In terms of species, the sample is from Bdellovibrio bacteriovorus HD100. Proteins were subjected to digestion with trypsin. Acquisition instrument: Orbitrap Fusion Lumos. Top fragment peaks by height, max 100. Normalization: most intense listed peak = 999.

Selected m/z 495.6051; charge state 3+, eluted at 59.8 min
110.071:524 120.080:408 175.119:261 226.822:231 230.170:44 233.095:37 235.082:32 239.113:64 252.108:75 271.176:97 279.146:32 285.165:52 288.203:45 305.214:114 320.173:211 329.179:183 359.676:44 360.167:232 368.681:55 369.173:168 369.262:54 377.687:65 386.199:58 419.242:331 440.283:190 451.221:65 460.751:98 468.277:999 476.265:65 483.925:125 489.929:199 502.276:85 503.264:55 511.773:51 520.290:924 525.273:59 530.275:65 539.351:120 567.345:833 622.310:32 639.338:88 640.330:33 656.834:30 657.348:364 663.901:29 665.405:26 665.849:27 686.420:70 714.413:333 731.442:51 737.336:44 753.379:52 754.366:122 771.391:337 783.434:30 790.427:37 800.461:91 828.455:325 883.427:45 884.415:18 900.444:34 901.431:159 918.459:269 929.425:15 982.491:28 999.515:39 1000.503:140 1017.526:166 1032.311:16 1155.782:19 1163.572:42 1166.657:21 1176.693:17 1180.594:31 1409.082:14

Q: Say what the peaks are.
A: Imm-H = 110.071, Imm-F = 120.080, y1 = 175.119, TM internal = 233.095, HT internal = 239.113, NH internal = 252.108, y2-17 = 271.176, y2 = 288.203, intact tag = 305.214, y5-18^2 = 320.173, y5^2 = 329.179, y6-17^2 = 377.687, y6^2 = 386.199, y3 = 419.242, a1 = 440.283, y7-17^2 = 451.221, b1 = 468.277, prec-17^3 = 489.929, y4-18 = 502.276, y4-17 = 503.264, y4 = 520.290, b6-17^2 = 525.273, a2 = 539.351, b2 = 567.345, y5-18 = 639.338, y5 = 657.348, a3 = 686.420, b3 = 714.413, y6-18 = 753.379, y6-17 = 754.366, y6 = 771.391, a4 = 800.461, b4 = 828.455, y7-18 = 900.444, y7-17 = 901.431, y7 = 918.459, y8-18 = 999.515, y8-17 = 1000.503, y8 = 1017.526

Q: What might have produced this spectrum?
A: (tmtpro)-YVFNHTMLR
Confidence in the match: firm

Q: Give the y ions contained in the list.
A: y1, y2, y3, y4, y5, y6, y7 and y8.

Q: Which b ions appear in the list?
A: b1, b2, b3 and b4.